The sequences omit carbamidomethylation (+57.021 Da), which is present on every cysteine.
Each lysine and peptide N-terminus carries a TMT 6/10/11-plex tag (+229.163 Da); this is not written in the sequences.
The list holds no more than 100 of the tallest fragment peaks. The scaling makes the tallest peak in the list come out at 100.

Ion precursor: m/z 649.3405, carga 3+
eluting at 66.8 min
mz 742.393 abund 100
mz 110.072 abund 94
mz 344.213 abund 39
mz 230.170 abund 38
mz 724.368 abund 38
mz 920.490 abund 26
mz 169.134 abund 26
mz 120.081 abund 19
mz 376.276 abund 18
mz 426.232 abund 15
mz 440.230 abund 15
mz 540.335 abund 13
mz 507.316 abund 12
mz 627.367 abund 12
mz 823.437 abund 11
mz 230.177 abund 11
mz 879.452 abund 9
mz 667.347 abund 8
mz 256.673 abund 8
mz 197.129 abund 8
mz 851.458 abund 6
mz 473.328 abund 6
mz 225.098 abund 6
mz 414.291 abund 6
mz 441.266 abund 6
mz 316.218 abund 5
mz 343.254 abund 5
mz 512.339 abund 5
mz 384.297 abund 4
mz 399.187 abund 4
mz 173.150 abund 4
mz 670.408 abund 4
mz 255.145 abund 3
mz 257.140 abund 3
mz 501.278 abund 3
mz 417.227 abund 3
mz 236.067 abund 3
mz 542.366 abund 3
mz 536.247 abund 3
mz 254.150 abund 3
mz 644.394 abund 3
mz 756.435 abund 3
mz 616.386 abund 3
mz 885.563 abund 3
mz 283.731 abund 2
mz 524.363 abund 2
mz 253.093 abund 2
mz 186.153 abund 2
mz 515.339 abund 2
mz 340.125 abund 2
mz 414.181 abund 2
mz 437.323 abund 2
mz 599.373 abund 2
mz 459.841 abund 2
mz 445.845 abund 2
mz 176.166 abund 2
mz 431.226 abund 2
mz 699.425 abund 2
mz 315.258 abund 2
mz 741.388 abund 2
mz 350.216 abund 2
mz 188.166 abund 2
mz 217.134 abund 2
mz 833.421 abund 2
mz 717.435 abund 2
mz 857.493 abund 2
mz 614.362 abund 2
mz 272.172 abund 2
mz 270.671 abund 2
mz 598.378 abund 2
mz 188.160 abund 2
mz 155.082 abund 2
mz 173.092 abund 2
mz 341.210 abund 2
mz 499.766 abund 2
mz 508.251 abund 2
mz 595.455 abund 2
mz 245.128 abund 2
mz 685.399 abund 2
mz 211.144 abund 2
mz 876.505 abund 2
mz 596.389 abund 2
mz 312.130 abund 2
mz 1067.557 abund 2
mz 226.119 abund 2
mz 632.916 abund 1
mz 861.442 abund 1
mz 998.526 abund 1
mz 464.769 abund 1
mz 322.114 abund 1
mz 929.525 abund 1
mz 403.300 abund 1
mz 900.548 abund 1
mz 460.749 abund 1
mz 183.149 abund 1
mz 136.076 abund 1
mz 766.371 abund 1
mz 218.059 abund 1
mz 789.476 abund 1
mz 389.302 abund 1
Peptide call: NPVSDHFPVGCMK
Chance of being right: 99%
PTMs: only the fixed ones
Chemical formula: C80[13C]8H138N20[15N]2O23S2
Calculated mass: 1944.9956 Da
Matched intensity: 76%
Bond coverage: 12 of 12
Species: Homo sapiens
Observed mass: 1945.000 Da
Fragment assignments: 110.072 is H immonium, 120.081 is F immonium, 169.134 is internal PV-CO, 197.129 is internal PV, 217.134 is internal FP-CO, 218.059 is internal GC, 225.098 is internal DH-CO, 230.170 is whole tag, 245.128 is internal FP, 253.093 is internal DH, 254.150 is internal PVG, 316.218 is a(1), 322.114 is internal SDH-H2O, 340.125 is internal SDH, 344.213 is b(1), 376.276 is y(1), 399.187 is internal PVSD, 414.181 is internal PVGC, 431.226 is b(6)-H2O++, 440.230 is b(6)++, 441.266 is b(2), 460.749 is y(6)++, 507.316 is y(2), 512.339 is a(3), 536.247 is internal PVSDH, 540.335 is b(3), 599.373 is a(4), 627.367 is b(4), 667.347 is y(3), 724.368 is y(4), 742.393 is b(5), 823.437 is y(5), 851.458 is a(6), 861.442 is b(6)-H2O, 879.452 is b(6), 920.490 is y(6), 1067.557 is y(7)

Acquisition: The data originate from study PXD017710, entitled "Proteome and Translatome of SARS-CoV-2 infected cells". Sample: Homo sapiens. Sample conditions: run type: fraction series; material: cells; fraction: 7. The sample was digested using trypsin. Mass spectrometer: Q Exactive HF. Fragmentation method: HCD.